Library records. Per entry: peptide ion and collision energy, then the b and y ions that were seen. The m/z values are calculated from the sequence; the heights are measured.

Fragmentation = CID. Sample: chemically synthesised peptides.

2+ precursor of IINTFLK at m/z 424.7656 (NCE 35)
"147.113","1" y1
"227.175","26" b2
"254.660","1" y4²⁺
"260.197","1" y2
"311.682","1" y5²⁺
"341.218","2" b3
"368.224","1" y6²⁺
"407.265","2" y3
"442.266","1" b4
"508.313","5" y4
"589.334","1" b5
"622.356","100" y5
"702.419","2" b6
"735.440","10" y6

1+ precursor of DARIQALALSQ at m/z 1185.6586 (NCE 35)
"343.172","1" b3
"347.193","1" y3
"418.230","1" y4
"456.257","1" b4
"531.314","1" y5
"584.315","2" b5
"602.351","1" y6
"655.352","2" b6
"730.409","1" y7
"768.436","2" b7
"839.473","4" b8
"843.493","1" y8
"952.557","6" b9
"999.595","4" y9
"1039.589","12" b10
"1070.632","100" y10

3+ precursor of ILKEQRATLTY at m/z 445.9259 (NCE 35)
"178.139","1" b3²⁺
"182.081","27" y1
"227.175","2" b2
"242.660","1" b4²⁺
"283.129","7" y2
"306.689","1" b5²⁺
"355.270","1" b3
"384.740","1" b6²⁺
"396.213","1" y3
"420.259","1" b7²⁺
"426.732","1" y7²⁺
"470.782","2" b8²⁺
"484.313","1" b4
"497.261","1" y4
"527.324","14" b9²⁺
"555.301","4" y9²⁺
"568.298","1" y5
"577.848","100" b10²⁺
"611.843","2" y10²⁺
"612.372","2" b5
"724.399","1" y6
"768.473","1" b6
"852.457","1" y7
"940.557","1" b8

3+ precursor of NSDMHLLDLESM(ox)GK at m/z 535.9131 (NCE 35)
"176.088","1" y3²⁺
"202.082","11" b2
"204.134","2" y2
"284.126","2" y5²⁺
"293.108","1" b5²⁺
"317.109","2" b3
"340.668","23" y6²⁺
"349.650","1" b6²⁺
"351.170","5" y3
"398.181","13" y7²⁺
"406.192","9" b7²⁺
"438.202","40" y4
"454.723","12" y8²⁺
"463.705","19" b8²⁺
"511.265","29" y9²⁺
"520.247","14" b9²⁺
"567.244","50" y5
"579.795","5" y10²⁺
"584.769","13" b10²⁺
"585.209","9" b5
"628.285","4" b11²⁺
"645.315","26" y11²⁺
"680.328","18" y6
"698.293","3" b6
"701.802","3" b12²⁺
"702.828","100" y12²⁺
"730.313","3" b13²⁺
"746.345","38" y13²⁺
"795.355","32" y7
"811.377","4" b7
"908.439","7" y8
"926.404","7" b8
"1021.523","2" y9
"1039.488","2" b9
"1168.530","1" b10

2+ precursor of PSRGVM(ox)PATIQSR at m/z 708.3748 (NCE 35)
"262.151","5" y2
"338.193","4" y6²⁺
"341.193","60" b3
"390.210","12" y3
"398.215","7" b4
"457.232","4" b9²⁺
"497.283","17" b5
"503.294","17" y4
"509.771","7" y9²⁺
"577.803","22" b11²⁺
"604.341","13" y5
"616.332","30" y11²⁺
"621.319","20" b12²⁺
"644.318","75" b6
"659.848","48" y12²⁺
"675.378","71" y6
"741.371","3" b7
"772.431","100" y7
"812.408","13" b8
"913.456","9" b9
"919.467","28" y8
"1018.535","7" y9
"1026.540","25" b10
"1075.556","70" y10
"1154.599","10" b11
"1231.658","1" y11
"1241.631","21" b12
"1318.690","2" y12

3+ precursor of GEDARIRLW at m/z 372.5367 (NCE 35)
"187.071","10" b2
"205.097","2" y1
"265.122","1" b5²⁺
"294.187","1" y4²⁺
"302.098","3" b3
"318.181","1" y2
"321.664","1" b6²⁺
"372.237","1" y5²⁺
"373.135","1" b4
"399.714","1" b7²⁺
"407.756","15" y6²⁺
"456.257","3" b8²⁺
"465.269","100" y7²⁺
"474.282","1" y3
"529.237","1" b5
"529.791","2" y8²⁺
"587.366","1" y4
"642.321","1" b6
"814.505","1" y6

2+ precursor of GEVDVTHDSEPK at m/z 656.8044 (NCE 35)
"187.071","3" b2
"244.166","47" y2
"286.140","7" b3
"356.667","2" y6²⁺
"373.208","3" y3
"401.167","18" b4
"407.190","4" y7²⁺
"427.188","1" b8²⁺
"456.725","8" y8²⁺
"460.240","43" y4
"500.235","13" b5
"514.238","32" y9²⁺
"563.772","87" y10²⁺
"575.267","23" y5
"583.752","4" b11²⁺
"601.283","6" b6
"628.294","3" y11²⁺
"712.326","40" y6
"738.342","10" b7
"813.374","100" y7
"853.369","48" b8
"912.442","30" y8
"940.401","8" b9
"1027.469","32" y9
"1069.443","91" b10
"1126.537","8" y10
"1166.496","1" b11

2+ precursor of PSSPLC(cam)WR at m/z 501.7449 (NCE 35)
"175.119","4" y1
"185.092","15" b2
"272.124","15" b3
"317.660","2" y4²⁺
"361.198","7" y2
"366.187","11" y5²⁺
"369.177","1" b4
"409.703","35" y6²⁺
"453.219","1" y7²⁺
"482.261","5" b5
"521.229","27" y3
"634.313","9" y4
"642.292","4" b6
"731.366","100" y5
"818.398","86" y6
"828.371","2" b7
"905.430","32" y7

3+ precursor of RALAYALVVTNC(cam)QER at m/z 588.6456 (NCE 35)
"171.118","1" b3²⁺
"175.119","2" y1
"228.146","1" b2
"288.169","1" b5²⁺
"296.629","1" y4²⁺
"304.162","5" y2
"323.687","2" b6²⁺
"341.230","1" b3
"353.650","4" y5²⁺
"380.229","20" b7²⁺
"404.174","13" y6²⁺
"412.267","1" b4
"429.763","73" b8²⁺
"432.220","8" y3
"453.709","28" y7²⁺
"479.298","100" b9²⁺
"503.243","76" y8²⁺
"529.821","62" b10²⁺
"559.785","8" y9²⁺
"575.330","6" b5
"592.251","3" y4
"646.367","11" b6
"666.858","11" b12²⁺
"676.835","3" y11²⁺
"706.294","50" y5
"712.354","1" y12²⁺
"730.888","12" b13²⁺
"759.451","29" b7
"768.896","10" y13²⁺
"795.409","30" b14²⁺
"804.414","1" y14²⁺
"807.341","59" y6
"858.520","35" b8
"906.410","30" y7
"957.588","11" b9
"1005.478","4" y8
"1058.636","3" b10
"1118.562","1" y9

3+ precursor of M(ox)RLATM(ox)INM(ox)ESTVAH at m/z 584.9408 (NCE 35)
"209.118","2" b3²⁺
"214.119","1" y4²⁺
"227.114","9" y2
"295.160","1" b5²⁺
"304.144","4" b2
"322.156","1" y6²⁺
"326.182","10" y3
"368.678","26" b6²⁺
"395.674","18" y7²⁺
"417.228","5" b3
"425.220","37" b7²⁺
"427.230","25" y4
"452.695","65" y8²⁺
"482.241","47" b8²⁺
"488.265","22" b4
"509.237","28" y9²⁺
"514.262","72" y5
"555.759","100" b9²⁺
"582.755","1" y10²⁺
"589.313","8" b5
"620.280","46" b10²⁺
"633.279","21" y11²⁺
"643.305","66" y6
"663.796","22" b11²⁺
"668.797","2" y12²⁺
"714.320","6" b12²⁺
"725.339","5" y13²⁺
"736.348","71" b6
"763.854","7" b13²⁺
"790.340","75" y7
"799.373","10" b14²⁺
"849.432","45" b7
"904.383","57" y8
"963.475","11" b8
"1017.467","10" y9
"1110.510","1" b9
"1164.502","1" y10
"1239.553","1" b10
"1326.585","1" b11